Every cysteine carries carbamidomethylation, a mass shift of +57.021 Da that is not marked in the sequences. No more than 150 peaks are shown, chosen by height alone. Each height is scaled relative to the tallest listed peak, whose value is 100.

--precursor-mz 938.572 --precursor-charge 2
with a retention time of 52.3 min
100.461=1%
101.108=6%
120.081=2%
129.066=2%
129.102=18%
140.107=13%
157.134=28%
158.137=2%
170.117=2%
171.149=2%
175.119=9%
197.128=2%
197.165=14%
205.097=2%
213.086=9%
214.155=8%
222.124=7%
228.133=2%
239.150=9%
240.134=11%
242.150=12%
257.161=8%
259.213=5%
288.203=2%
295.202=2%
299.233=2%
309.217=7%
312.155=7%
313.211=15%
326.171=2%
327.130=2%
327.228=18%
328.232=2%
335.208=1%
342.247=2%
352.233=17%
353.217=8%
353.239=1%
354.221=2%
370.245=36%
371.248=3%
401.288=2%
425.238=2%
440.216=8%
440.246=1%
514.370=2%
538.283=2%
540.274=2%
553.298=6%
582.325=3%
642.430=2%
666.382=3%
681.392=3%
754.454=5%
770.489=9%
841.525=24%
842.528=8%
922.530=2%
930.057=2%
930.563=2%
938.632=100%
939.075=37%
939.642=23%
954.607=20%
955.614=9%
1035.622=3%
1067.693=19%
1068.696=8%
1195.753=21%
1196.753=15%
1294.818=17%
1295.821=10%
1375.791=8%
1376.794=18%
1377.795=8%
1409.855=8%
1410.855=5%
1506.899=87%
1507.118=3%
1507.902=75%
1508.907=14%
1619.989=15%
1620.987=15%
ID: KQLPDVQLLAQQLLLR, very strong, 99%
Chemical formula: C85H150N24O23
Calculated monoisotopic mass: 1875.1306 Da
Species: Mus musculus
Measured neutral mass: 1875.129 Da
Identified fragments: 175.119 -> y1+; 288.203 -> y2+; 401.288 -> y3+; 514.370 -> y4+; 642.430 -> y5+; 770.489 -> y6+; 841.525 -> y7+; 954.607 -> y8+; 1067.693 -> y9+; 1195.753 -> y10+; 1294.818 -> y11+; 1409.855 -> y12+; 1506.899 -> y13+; 1619.989 -> y14+; 257.161 -> b2+; 370.245 -> b3+; 582.325 -> b5+; 681.392 -> b6+; 922.530 -> b8+; 1035.622 -> b9+; 239.150 -> b2-H2O+; 240.134 -> b2-NH3+; 352.233 -> b3-H2O+; 353.217 -> b3-NH3+; 101.108 -> a1+; 342.247 -> a3+; 930.057 -> p-NH3++; 213.086 -> PD internal; 214.155 -> QL-CO internal; 228.133 -> VQ internal; 242.150 -> QL internal; 312.155 -> PDV internal; 326.171 -> LPD internal; 425.238 -> LPDV internal; 440.216 -> PDVQ internal; 553.298 -> PDVQL internal; 666.382 -> PDVQLL internal; 353.239 -> b3-H2O+ M+1; 354.221 -> b3-NH3+ M+1; 371.248 -> b3+ M+1; 842.528 -> y7+ M+1; 930.563 -> p-NH3++ M+1; 955.614 -> y8+ M+1; 1068.696 -> y9+ M+1; 1196.753 -> y10+ M+1; 1295.821 -> y11+ M+1; 1410.855 -> y12+ M+1; 1507.902 -> y13+ M+1; 1508.907 -> y13+ M+2; 1620.987 -> y14+ M+1

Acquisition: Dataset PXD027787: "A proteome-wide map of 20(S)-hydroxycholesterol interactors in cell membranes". Taxonomy: Mus musculus. The sample: strain: NIH3T3; material: cell lysate; extract: biotinylated 20(S)-hydroxycholesterol probe pulldown. Digestion enzyme: trypsin. The data were collected using HCD fragmentation.